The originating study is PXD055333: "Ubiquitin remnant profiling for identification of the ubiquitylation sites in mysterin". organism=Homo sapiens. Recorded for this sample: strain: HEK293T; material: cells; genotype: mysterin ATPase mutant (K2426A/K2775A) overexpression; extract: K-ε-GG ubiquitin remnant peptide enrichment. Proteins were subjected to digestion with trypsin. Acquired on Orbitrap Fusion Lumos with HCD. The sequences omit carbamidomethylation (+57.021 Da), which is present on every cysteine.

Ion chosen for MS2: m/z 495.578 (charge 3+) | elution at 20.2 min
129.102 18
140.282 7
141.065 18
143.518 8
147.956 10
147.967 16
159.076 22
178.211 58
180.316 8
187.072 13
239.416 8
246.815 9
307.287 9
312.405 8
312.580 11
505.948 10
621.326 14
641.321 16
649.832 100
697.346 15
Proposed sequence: GEGERPAQNEK[GG]R (about even, 60%)
Observed mass: 1483.712 Da
Peak assignments:
129.102 18 unknown
140.282 7 unknown
141.065 18 unknown
143.518 8 unknown
147.956 10 unknown
147.967 16 unknown
159.076 22 a2
178.211 58 unknown
180.316 8 unknown
187.072 13 b2
239.416 8 unknown
246.815 9 unknown
307.287 9 unknown
312.405 8 unknown
312.580 11 unknown
505.948 10 unknown
621.326 14 y9^2
641.321 16 y10-NH3^2
649.832 100 y10^2
697.346 15 unknown